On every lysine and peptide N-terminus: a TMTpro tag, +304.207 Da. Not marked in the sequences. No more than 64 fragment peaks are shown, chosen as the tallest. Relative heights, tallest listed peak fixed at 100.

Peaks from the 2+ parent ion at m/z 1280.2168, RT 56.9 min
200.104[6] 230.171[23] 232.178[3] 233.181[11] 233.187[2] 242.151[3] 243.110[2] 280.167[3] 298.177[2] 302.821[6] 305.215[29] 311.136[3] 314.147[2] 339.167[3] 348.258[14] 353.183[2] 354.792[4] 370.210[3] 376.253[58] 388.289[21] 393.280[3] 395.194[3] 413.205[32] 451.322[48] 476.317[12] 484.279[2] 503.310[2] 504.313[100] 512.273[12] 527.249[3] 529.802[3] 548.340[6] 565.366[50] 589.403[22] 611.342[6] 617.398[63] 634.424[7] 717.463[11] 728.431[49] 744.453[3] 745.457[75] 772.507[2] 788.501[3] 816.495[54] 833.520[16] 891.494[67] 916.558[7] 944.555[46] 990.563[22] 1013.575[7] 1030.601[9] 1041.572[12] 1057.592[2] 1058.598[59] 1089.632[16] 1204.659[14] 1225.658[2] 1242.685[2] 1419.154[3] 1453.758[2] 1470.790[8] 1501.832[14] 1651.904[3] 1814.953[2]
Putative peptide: AQIQAQNPSIDVVYYNK, probability 99%
Mods: only the fixed ones | Explained intensity: 88% | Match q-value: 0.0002 | From protein: Sideroflexin-3 (Sfxn3, Q91V61) | Location: 303-319 | Precursor neutral mass: 2558.419 Da
Marked peaks:
200.10: int QA
242.15: int QI
243.11: int QN
280.17: int PSI-H2O
298.18: int PSI
305.22: intact tag
314.15: int AQN
348.26: a1
370.21: int QIQ
376.25: b1
413.21: int PSID
451.32: y1
476.32: a2
504.31: b2
512.27: int PSIDV
548.34: y2-NH3
565.37: y2
589.40: a3
611.34: int PSIDVV
617.40: b3
717.46: a4
728.43: y3
745.46: b4
788.50: a5
816.50: b5
891.49: y4
916.56: a6
944.56: b6
990.56: y5
1030.60: a7
1041.57: b7-NH3
1058.60: b7
1089.63: y6
1204.66: y7
1225.66: b9-NH3
1242.69: b9
1453.76: b11-NH3
1470.79: b11
1501.83: y10
1651.90: b13-NH3

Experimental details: organism=Mus musculus. Conditions of this sample: run type: fraction series; material: white adipose tissue; fraction: basic pH reverse phase fraction 34. Digestion of the proteins employed trypsin. Data were collected with HCD fragmentation on Q Exactive HF.